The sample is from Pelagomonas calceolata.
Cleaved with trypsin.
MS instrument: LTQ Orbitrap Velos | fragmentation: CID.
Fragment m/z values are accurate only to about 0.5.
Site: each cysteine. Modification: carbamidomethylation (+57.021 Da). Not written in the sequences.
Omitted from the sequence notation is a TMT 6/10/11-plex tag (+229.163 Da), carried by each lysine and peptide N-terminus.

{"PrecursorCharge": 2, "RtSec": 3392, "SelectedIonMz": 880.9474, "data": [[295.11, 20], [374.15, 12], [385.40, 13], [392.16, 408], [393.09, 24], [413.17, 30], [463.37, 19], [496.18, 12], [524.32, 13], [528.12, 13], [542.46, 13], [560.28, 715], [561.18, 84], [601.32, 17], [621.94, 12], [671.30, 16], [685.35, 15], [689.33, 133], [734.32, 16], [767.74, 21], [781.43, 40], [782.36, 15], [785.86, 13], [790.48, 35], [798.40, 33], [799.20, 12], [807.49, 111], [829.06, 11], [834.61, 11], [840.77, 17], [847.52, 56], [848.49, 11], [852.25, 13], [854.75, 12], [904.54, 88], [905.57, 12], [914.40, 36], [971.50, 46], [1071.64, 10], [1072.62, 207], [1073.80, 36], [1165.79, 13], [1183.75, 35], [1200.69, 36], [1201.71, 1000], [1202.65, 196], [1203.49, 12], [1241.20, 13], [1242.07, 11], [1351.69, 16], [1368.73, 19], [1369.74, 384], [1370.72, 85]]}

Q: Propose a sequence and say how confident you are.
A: TLGSTTGGPAEPAPFE (very high, 99%)

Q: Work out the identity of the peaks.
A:
295.11: y2
392.16: y3
393.09: y3 13C
560.28: y5
561.18: y5 13C
689.33: y6
790.48: b6
847.52: b7
848.49: b7 13C
904.54: b8
905.57: b8 13C
914.40: y9
971.50: y10
1072.62: b10
1073.80: b10 13C
1183.75: b11-18
1201.71: b11
1202.65: b11 13C
1369.74: b13
1370.72: b13 13C